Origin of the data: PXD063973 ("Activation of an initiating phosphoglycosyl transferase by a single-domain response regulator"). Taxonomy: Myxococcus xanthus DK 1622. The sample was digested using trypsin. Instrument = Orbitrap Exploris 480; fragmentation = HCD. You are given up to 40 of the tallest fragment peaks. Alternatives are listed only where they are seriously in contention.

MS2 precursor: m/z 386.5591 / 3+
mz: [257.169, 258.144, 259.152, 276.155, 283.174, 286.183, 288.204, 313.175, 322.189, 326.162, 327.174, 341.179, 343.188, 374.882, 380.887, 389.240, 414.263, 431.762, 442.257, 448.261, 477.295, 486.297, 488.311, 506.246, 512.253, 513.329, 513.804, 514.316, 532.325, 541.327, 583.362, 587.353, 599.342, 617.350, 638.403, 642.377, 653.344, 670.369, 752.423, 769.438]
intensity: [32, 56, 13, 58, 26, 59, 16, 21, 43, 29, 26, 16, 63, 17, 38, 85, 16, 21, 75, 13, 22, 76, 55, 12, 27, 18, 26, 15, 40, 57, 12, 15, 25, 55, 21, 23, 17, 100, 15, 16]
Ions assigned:
y2 +EK: 276.155
y3 +L: 389.240
y4 +V: 488.311
y5 +E: 617.350
y8²⁺ +RVV: 486.297
b2 +WR: 343.188
b3 +V: 442.257
b4 +V: 541.327
b5 +E: 670.369
b6 +V: 769.438
y2-H2O: 258.144
y5-H2O: 599.342
y8-H2O²⁺: 477.295
b2-NH3: 326.162
b5-NH3: 653.344
b5-NH3²⁺: 327.174
a3: 414.263
a4: 513.329
a5: 642.377
precursor-NH3³⁺: 380.887
Possible peptides:
1. WRVVEVLEK (near certain, 99%)
PTMs: none
Calculated monoisotopic mass: 1156.6604 Da
Precursor error: -4.3 ppm
Explained intensity: 66%
Protein: Small ribosomal subunit protein uS17 (rpsQ, Q1D766)
Location: 96-104
Stretches of unproven order: E8-K9